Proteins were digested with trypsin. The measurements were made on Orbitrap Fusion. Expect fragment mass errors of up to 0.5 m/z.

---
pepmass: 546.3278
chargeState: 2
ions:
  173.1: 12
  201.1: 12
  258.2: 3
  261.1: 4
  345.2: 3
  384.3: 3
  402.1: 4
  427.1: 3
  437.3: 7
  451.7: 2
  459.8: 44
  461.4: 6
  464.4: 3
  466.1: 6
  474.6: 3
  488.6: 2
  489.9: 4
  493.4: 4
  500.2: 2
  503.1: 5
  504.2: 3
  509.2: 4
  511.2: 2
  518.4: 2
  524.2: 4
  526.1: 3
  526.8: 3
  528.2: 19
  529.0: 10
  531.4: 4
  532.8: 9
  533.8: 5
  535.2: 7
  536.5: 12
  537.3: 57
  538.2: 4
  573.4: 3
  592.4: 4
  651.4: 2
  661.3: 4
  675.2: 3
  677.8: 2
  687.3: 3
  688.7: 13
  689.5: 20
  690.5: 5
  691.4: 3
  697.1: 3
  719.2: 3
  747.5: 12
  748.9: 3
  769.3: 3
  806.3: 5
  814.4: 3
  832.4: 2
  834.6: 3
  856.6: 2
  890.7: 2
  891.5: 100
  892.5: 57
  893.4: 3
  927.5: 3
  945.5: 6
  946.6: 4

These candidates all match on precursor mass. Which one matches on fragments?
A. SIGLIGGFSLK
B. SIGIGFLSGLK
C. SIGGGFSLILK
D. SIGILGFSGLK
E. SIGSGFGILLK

E = SIGSGFGILLK.

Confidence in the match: 99%
Assignments:
ion	m/z
a2	173.1
b2	201.1
b3	258.2
b4	345.2
b5-H2O	384.3
p-H2O++	537.3
y7	747.5
b9-H2O	814.4
b9	832.4
y8	834.6
y9	891.5
y9 iso1	892.5
b10-H2O	927.5
b10	945.5
b10 iso1	946.6